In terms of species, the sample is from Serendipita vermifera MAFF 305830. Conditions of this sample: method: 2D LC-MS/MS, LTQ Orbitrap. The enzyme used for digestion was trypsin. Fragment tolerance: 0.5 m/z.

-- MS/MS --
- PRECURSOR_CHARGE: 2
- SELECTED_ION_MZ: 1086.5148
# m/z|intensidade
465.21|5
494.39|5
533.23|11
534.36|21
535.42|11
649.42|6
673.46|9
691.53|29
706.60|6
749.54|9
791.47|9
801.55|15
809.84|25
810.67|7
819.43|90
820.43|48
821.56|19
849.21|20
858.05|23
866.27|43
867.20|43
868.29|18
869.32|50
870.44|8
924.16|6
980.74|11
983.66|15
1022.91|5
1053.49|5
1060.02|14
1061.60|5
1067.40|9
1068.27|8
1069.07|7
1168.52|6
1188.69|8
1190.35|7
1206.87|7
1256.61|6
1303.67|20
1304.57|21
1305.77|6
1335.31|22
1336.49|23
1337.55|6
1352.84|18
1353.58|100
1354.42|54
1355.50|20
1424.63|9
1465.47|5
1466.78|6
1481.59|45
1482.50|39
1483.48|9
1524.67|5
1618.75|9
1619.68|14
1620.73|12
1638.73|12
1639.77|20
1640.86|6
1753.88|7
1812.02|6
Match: VIIDLHGAPGSQ[Deamidated]N[Deamidated]GYDNSGQK, weak; alternatively VIIDLHGAPGSQN[Deamidated]GYDN[Deamidated]SGQK, very weak; alternatively VIIDLHGAPGSQN[Deamidated]GYDNSGQ[Deamidated]K, very weak
From protein: Glycoside hydrolase family 5 protein (M408DRAFT_327240, A0A0C2XSA6)
Residues: 161-181
Organism: Serendipita vermifera
Precursor neutral mass: 2171.015 Da
Fragment matches (first sequence):
| m/z | ion |
|---|---|
| 533.23 | y5 |
| 673.46 | b6-H2O |
| 691.53 | b6 |
| 791.47 | a8 |
| 801.55 | b8-H2O |
| 809.84 | y16++ |
| 819.43 | b8 |
| 820.43 | b8 isotope |
| 866.27 | y17++ |
| 924.16 | y18++ |
| 980.74 | y19++ |
| 983.66 | y9 |
| 1256.61 | y12 |
| 1304.57 | b13 |
| 1336.49 | y13-NH3 |
| 1337.55 | y13-NH3 isotope |
| 1353.58 | y13 |
| 1354.42 | y13 isotope |
| 1424.63 | y14 |
| 1481.59 | y15 |
| 1482.50 | y15 isotope |
| 1524.67 | b15 |
| 1618.75 | y16 |
| 1639.77 | b16 |
| 1640.86 | b16 isotope |
| 1753.88 | b17 |